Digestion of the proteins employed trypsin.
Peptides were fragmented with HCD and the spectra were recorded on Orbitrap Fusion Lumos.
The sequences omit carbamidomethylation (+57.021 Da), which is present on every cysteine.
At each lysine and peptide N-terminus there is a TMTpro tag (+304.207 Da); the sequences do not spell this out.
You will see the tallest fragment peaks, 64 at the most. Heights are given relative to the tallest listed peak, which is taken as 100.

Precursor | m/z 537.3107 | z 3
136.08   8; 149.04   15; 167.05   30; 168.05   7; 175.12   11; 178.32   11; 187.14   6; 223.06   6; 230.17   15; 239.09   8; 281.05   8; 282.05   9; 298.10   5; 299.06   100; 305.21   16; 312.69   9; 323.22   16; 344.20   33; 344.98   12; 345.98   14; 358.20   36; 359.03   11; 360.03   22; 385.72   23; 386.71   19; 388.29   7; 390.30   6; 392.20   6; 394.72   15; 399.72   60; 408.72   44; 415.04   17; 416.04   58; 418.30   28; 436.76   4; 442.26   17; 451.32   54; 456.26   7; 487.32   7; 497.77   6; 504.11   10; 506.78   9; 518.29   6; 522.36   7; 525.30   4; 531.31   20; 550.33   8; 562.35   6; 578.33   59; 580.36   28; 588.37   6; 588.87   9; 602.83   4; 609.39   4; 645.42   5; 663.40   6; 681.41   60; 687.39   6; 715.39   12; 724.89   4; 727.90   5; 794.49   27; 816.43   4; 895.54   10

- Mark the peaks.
  298.10: int. CH, 305.21: whole tag, 358.20: b3²⁺, 390.30: a1, 399.72: b4-H2O²⁺, 408.72: b4²⁺, 418.30: b1, 451.32: y1, 456.26: b5-H2O²⁺, 506.78: b6-H2O²⁺, 531.31: parent-H2O³⁺, 550.33: a2, 562.35: y2-H2O, 578.33: b2, 580.36: y2, 663.40: y3-H2O, 681.41: y3, 687.39: a3, 715.39: b3, 794.49: y4, 816.43: b4, 895.54: y5

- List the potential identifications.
  ICHTLTEK, 99%

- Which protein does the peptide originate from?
  Transmembrane protein 98 (TMEM98, Q9Y2Y6), residues 100 to 107.

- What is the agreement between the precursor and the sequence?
  Taking 537.3124 as the calculated m/z, the error equals -3.2 ppm.

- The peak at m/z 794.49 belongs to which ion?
  At m/z 794.49 the ion is y4, which denotes the last 4 residues (LTEK), charge 1+.